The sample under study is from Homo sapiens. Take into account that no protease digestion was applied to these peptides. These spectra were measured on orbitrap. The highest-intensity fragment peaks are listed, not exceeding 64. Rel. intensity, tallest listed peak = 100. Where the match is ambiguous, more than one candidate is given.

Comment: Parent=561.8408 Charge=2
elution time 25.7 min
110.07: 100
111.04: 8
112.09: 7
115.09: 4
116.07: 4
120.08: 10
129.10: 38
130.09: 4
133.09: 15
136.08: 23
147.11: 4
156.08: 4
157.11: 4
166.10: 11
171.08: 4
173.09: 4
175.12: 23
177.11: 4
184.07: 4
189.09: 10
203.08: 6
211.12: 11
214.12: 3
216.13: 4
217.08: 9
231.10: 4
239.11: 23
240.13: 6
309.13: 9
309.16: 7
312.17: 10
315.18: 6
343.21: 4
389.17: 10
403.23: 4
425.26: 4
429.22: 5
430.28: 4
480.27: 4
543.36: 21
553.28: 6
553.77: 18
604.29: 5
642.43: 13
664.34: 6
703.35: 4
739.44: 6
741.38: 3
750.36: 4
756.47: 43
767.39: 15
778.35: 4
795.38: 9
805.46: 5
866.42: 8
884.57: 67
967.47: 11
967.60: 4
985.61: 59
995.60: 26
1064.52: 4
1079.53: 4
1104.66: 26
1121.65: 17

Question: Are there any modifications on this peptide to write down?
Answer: No modifications to list.

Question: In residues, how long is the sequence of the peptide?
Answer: Number of residues: 10.

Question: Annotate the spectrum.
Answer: 175.12 y(1) +R; 430.28 y(4) +VVG; 543.36 y(5) +L; 642.43 y(6) +V; 756.47 y(7) +N; 884.57 y(8) +K; 985.61 y(9) +T; 239.11 b(2) +HT; 157.11 y(1)-18; 739.44 y(7)-17; 967.60 y(9)-18; 211.12 a(2); 214.12 int. NV; 110.07 H immonium; 112.09 R-17 immonium

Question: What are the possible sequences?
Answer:
* HTKNVLVVGR: 0.99
Probably mixed in: RTYVGSMPGR [z=2] - 604.29 y(6); 664.34 b(6); 703.35 y(7); 795.38 b(7); 866.42 y(8); 967.47 y(9)